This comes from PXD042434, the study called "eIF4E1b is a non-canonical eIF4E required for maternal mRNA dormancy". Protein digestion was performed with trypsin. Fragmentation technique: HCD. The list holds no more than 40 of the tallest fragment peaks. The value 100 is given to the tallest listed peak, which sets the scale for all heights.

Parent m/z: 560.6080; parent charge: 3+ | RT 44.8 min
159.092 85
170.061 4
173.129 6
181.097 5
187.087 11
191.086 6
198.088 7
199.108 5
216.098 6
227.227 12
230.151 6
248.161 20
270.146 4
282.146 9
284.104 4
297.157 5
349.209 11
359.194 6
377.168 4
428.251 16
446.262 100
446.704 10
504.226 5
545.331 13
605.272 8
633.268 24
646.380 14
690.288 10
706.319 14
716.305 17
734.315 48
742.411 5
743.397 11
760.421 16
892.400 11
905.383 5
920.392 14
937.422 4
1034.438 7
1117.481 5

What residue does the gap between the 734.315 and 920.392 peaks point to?
Observed 186.077, residue mass 186.079, matched to tryptophan (W).

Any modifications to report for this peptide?
The answer is no.

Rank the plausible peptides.
* SMREETWNTVPTTK, 99%

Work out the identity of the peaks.
y4: 446.262
W immonium: 159.092
b6: 734.315
b5: 633.268
y2: 248.161
b6-18: 716.305
y7: 760.421
y4-18: 428.251
y6: 646.380
b7: 920.392
a6: 706.319
y5: 545.331
a7: 892.400
y3: 349.209
y7-17: 743.397
a5: 605.272
b8: 1034.438
NT-18 internal: 198.088
NT internal: 216.098
y2-18: 230.151
a2: 191.086
PT-18 internal: 181.097
y7-18: 742.411
PT internal: 199.108
b9-18: 1117.481
b4: 504.226

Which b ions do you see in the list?
b4, b5, b6, b7 and b8.

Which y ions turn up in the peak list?
y2, y3, y4, y5, y6 and y7.

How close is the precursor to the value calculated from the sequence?
Expected m/z 560.6068; deviation +2.2 ppm.

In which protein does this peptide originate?
Eukaryotic translation initiation factor 4 gamma 3 isoform X1 (eif4g3a, A0A8M3BDQ6), residues 1158 to 1171.